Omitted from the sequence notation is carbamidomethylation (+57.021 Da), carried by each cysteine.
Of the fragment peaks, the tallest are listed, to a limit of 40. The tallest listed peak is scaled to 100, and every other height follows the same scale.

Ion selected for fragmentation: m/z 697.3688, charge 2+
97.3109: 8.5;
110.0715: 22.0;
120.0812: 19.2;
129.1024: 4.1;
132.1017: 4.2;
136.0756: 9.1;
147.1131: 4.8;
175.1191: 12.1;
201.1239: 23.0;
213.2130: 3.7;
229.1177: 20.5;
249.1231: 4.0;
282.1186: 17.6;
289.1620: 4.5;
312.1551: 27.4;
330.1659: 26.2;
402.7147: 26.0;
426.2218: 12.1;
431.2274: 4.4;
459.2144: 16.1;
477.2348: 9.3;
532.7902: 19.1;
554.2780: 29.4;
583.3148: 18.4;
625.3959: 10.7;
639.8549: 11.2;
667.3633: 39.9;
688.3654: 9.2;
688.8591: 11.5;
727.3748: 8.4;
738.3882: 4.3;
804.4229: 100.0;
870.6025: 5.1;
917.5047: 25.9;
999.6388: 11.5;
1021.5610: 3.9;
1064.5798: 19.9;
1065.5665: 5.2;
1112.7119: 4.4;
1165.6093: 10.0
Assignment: N[Deamidated]LTFIHLQHNR (firm, 99%)
Molecular formula: C62H96N20O17 | Calculated monoisotopic mass: 1392.7262 Da | Precursor error: -2.3 ppm | Explained intensity: 80% | Bonds covered: 10 of 10 | Taxon: Homo sapiens | Residues whose order the peaks leave open: none
Peak annotations: y1+ = 175.1191, y2+ = 289.1620, y3+ = 426.2218, y4+ = 554.2780, y5+ = 667.3633, y6+ = 804.4229, y6++ = 402.7147, y7+ = 917.5047, y8+ = 1064.5798, y8++ = 532.7902, y9++ = 583.3148, y10++ = 639.8549, b2+ = 229.1177, b3+ = 330.1659, b4+ = 477.2348, b6+ = 727.3748, b3-H2O+ = 312.1551, a2+ = 201.1239, p-H2O++ = 688.3654, p-NH3++ = 688.8591, internal TF = 249.1231, imm(H) = 110.0715, imm(F) = 120.0812

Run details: Derived from Homo sapiens. The sample: material: lung tissue; clinical group: adjacent non-malignant lung tissue; method: nanoLC-MS/MS, Q Exactive Plus, data-dependent, label-free. The fragmentation method was HCD.